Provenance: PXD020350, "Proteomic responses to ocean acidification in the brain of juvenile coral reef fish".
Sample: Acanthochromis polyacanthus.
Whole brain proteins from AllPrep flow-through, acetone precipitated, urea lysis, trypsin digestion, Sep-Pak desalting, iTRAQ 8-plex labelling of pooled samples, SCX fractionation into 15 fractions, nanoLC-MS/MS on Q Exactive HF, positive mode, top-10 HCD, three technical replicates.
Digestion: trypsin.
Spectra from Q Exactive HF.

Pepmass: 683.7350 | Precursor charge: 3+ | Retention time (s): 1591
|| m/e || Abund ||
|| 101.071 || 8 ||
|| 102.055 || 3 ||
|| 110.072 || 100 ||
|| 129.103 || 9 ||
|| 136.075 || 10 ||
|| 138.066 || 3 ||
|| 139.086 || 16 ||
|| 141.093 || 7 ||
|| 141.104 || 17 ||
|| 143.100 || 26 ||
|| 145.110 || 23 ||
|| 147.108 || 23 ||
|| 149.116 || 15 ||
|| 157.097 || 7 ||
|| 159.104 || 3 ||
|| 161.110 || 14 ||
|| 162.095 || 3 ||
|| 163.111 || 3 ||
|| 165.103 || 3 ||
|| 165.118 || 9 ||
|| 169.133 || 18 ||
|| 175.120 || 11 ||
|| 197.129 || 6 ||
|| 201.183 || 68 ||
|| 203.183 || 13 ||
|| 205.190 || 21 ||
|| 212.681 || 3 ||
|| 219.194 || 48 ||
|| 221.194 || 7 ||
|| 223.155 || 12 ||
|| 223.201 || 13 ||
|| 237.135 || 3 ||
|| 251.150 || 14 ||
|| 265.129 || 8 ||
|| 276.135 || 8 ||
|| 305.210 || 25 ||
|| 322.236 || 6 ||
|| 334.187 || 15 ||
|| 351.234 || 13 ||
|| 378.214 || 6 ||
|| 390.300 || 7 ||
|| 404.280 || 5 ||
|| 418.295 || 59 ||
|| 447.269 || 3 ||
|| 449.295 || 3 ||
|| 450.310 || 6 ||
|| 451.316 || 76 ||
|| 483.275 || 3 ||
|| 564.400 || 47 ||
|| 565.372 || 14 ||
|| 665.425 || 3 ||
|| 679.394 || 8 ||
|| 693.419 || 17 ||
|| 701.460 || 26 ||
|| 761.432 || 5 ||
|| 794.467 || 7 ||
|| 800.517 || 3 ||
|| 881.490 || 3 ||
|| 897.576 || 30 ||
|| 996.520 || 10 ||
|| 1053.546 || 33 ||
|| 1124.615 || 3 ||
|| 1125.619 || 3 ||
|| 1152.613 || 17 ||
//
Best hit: [+304.2054]-IFQTSDGVPVHLK[+304.2054]
Estimated confidence: confident, 99%
Not ruled out: none
Chemical formula: C80[13C]14H153N23[15N]2O25
Intensity explained: 58%
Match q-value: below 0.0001
From protein: Cytochrome c oxidase subunit 7A2-like, mitochondrial (A0A3Q1EZU5)
Organism: Acanthochromis polyacanthus
Precursor neutral mass: 2048.183 Da
Residues the ladder does not order: F2-Q3
Annotated peaks:
| m/z | ion |
|---|---|
| 110.072 | H immonium |
| 451.316 | y1 |
| 418.295 | b1 |
| 564.400 | y2 |
| 1053.546 | b7 |
| 897.576 | y5 |
| 701.460 | y3 |
| 305.210 | cleaved tag |
| 169.133 | int. VP-CO |
| 693.419 | b3 |
| 1152.613 | b8 |
| 334.187 | int. PVH |
| 251.150 | int. HL |
| 351.234 | y3 2+ |
| 223.155 | int. HL-CO |
| 996.520 | b6 |
| 129.103 | int. GV-CO |
| 101.071 | Q immonium |
| 276.135 | int. FQ |
| 157.097 | int. GV |
| 390.300 | a1 |
| 794.467 | b4 |
| 197.129 | int. VP |
| 449.295 | y5 2+ |
| 800.517 | y4 |
| 1125.619 | a8 isotope |
| 1124.615 | a8 |
| 881.490 | b5 |
| 665.425 | a3 |
| 237.135 | int. VH |
| 447.269 | int. PVHL |